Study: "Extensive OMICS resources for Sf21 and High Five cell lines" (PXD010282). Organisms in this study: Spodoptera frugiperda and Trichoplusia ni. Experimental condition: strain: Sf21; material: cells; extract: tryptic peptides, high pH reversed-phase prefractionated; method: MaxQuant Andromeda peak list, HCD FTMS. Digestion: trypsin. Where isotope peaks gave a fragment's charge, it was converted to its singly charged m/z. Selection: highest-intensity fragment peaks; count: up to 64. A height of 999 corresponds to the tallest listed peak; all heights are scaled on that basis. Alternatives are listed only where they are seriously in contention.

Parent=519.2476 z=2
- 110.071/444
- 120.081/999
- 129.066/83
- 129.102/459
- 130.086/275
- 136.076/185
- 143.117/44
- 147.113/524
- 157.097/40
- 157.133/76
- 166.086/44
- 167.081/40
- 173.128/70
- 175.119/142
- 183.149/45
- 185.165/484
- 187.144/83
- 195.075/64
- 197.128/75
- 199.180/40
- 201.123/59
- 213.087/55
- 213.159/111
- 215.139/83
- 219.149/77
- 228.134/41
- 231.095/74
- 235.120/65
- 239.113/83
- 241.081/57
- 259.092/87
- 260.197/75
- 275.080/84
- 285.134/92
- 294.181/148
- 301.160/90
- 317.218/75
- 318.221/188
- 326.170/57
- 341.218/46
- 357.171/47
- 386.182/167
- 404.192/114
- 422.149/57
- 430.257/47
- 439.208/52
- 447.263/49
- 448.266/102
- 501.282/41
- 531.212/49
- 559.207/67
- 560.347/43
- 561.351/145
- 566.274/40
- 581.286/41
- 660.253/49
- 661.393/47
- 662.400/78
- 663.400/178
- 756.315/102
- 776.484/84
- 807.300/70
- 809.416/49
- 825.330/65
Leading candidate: no confident match
Neutral mass: 1036.481 Da